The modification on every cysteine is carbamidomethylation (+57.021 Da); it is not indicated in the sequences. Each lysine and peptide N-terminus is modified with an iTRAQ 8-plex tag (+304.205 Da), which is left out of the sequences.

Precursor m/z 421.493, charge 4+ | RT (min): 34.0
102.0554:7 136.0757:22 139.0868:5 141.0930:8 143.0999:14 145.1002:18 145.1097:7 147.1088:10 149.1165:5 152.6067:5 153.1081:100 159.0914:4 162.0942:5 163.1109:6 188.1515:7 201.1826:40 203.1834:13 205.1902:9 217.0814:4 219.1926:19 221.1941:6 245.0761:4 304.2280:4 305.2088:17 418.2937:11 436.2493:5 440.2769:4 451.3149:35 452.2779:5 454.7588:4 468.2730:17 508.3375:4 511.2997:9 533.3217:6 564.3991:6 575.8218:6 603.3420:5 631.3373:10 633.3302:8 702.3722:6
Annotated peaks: 451.3149 y1 +K, 508.3375 y2 +G, 454.7588 y5²⁺ +RDE, 511.2997 y6²⁺ +L, 575.8218 y7²⁺ +E, 633.3302 y8²⁺ +D, 418.2937 b1 +L, 533.3217 b2 +D, 102.0554 imm. E, 305.2088 whole tag
Likeliest peptide: LDELRDEGK
Assignment confidence: high
Alternative assignments: none
Chemical formula: C58[13C]14H123N19[15N]2O24 | Monoisotopic mass: 1681.9460 Da | Explained intensity: 22% | Protein: Albumin (ALB, P02768) | Organism: Homo sapiens | Precursor neutral mass: 1681.943 Da | Residues the ladder does not order: R5-E7

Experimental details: Species sampled: Homo sapiens. Experimental condition: material: uterosacral ligament connective tissue. Protease for the digest: trypsin. The instrument used was Q Exactive.